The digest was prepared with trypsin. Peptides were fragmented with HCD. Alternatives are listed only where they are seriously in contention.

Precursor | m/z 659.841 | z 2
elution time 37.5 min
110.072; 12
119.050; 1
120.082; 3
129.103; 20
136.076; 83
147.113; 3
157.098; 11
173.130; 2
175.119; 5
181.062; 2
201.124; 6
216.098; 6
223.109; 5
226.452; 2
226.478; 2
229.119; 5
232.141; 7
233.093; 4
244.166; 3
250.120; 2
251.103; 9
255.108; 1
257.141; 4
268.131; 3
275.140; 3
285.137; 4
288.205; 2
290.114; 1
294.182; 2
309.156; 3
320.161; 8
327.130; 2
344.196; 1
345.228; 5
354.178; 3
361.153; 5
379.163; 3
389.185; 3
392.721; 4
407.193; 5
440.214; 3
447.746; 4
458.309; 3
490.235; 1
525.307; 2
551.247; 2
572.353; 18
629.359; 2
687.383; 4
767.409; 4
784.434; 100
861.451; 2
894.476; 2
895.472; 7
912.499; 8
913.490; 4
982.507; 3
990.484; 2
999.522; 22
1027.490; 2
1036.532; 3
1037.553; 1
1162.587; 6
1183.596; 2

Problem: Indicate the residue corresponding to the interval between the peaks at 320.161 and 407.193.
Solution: The observed gap, 87.032, agrees with the residue mass of serine (S), 87.032.

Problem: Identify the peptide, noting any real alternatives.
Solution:
#1 GVYSQPDNLLGR - near certain

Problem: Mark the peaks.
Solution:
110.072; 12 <?>
119.050; 1 <?>
120.082; 3 <?>
129.103; 20 <a2>
136.076; 83 <Imm-Y>
147.113; 3 <?>
157.098; 11 <b2>
173.130; 2 <?>
175.119; 5 <y1>
181.062; 2 <?>
201.124; 6 <?>
216.098; 6 <internal SQ>
223.109; 5 <internal YS-CO>
226.452; 2 <?>
226.478; 2 <?>
229.119; 5 <?>
232.141; 7 <y2>
233.093; 4 <internal YS-H2O>
244.166; 3 <?>
250.120; 2 <?>
251.103; 9 <internal YS>
255.108; 1 <?>
257.141; 4 <?>
268.131; 3 <?>
275.140; 3 <?>
285.137; 4 <?>
288.205; 2 <?>
290.114; 1 <?>
294.182; 2 <?>
309.156; 3 <?>
320.161; 8 <b3>
327.130; 2 <internal PDN>
344.196; 1 <y6^2>
345.228; 5 <y3>
354.178; 3 <?>
361.153; 5 <internal YSQ-H2O>
379.163; 3 <internal YSQ>
389.185; 3 <b4-H2O>
392.721; 4 <y7^2>
407.193; 5 <b4>
440.214; 3 <internal PDNL>
447.746; 4 <y8-H2O^2>
458.309; 3 <y4>
490.235; 1 <?>
525.307; 2 <?>
551.247; 2 <?>
572.353; 18 <y5>
629.359; 2 <?>
687.383; 4 <y6>
767.409; 4 <y7-NH3>
784.434; 100 <y7>
861.451; 2 <?>
894.476; 2 <y8-H2O>
895.472; 7 <y8-NH3>
912.499; 8 <y8>
913.490; 4 <?>
982.507; 3 <y9-NH3>
990.484; 2 <?>
999.522; 22 <y9>
1027.490; 2 <?>
1036.532; 3 <?>
1037.553; 1 <?>
1162.587; 6 <y10>
1183.596; 2 <?>

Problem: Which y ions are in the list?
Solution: y1, y2, y3, y4, y5, y6, y7, y8, y9 and y10.

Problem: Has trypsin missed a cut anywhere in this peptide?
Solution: No site was missed.

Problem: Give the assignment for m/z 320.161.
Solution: m/z 320.161 is labelled b3, which refers to the first 3 residues (GVY), charge 1+.

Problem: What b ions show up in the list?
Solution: b2, b3 and b4.